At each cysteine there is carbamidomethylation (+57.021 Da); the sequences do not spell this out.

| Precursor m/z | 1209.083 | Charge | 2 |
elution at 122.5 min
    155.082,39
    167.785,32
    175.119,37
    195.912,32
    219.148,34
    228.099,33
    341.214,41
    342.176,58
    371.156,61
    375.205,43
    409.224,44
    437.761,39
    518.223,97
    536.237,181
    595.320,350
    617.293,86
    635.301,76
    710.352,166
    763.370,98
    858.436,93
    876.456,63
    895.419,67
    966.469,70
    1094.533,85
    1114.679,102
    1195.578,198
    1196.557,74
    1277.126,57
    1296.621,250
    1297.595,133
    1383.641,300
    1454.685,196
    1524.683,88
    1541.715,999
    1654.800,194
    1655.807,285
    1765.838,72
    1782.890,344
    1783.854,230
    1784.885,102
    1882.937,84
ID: TATDFVQISASTTQANADSVFSR
Certainty: high
Chemical formula: C102H161N29O39
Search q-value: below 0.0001
Order taken from the database: T1-F5, N16-A17, S19-V20, F21-S22
Assigned peaks: 175.12 (y1), 409.22 (y3), 595.32 (y5), 710.35 (y6), 895.42 (y8), 966.47 (y9), 1094.53 (y10), 1195.58 (y11), 1296.62 (y12), 1383.64 (y13), 1454.69 (y14), 1541.72 (y15), 1654.80 (y16), 1782.89 (y17), 536.24 (b5), 635.30 (b6), 763.37 (b7), 876.46 (b8), 1524.68 (y15-NH3), 1765.84 (y17-NH3), 155.08 (b2-H2O), 371.16 (b4-H2O), 518.22 (b5-H2O), 617.29 (b6-H2O), 858.44 (b8-H2O), 375.21 (int FVQ), 1655.81 (y16 isotope)

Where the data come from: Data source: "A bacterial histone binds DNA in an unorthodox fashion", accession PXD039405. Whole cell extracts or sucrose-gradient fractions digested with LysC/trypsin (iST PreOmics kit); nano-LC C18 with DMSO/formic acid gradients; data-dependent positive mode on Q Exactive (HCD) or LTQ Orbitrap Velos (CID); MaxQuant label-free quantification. The sample: organism: Bdellovibrio bacteriovorus; material: cells; extract: whole cell extract; method: Q Exactive, HCD, 120 min gradient. Protein digestion was performed with trypsin. Fragmentation type: HCD.